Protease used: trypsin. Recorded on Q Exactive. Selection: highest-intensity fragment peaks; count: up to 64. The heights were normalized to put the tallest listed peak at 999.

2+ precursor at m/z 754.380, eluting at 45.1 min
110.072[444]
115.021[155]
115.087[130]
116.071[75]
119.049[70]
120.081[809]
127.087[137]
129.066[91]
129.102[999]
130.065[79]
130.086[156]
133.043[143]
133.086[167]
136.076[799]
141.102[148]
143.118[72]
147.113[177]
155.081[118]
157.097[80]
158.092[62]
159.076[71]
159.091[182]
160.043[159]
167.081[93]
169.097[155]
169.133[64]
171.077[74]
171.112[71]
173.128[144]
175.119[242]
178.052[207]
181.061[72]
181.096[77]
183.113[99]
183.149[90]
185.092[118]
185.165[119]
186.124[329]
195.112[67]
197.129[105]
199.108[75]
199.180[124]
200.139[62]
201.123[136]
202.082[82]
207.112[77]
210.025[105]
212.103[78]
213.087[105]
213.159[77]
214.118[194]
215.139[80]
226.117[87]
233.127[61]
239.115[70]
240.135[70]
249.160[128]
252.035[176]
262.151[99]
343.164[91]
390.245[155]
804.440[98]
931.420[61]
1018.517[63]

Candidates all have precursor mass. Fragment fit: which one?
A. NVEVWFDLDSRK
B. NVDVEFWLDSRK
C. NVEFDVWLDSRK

It is C, NVEFDVWLDSRK.

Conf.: near certain
Explained peaks:
129.102,y1-H2O
120.081,immonium F
186.124,a2
214.118,b2
159.091,immonium W
147.113,y1
130.086,y1-NH3
390.245,y3
804.440,y6
343.164,b3
1018.517,y8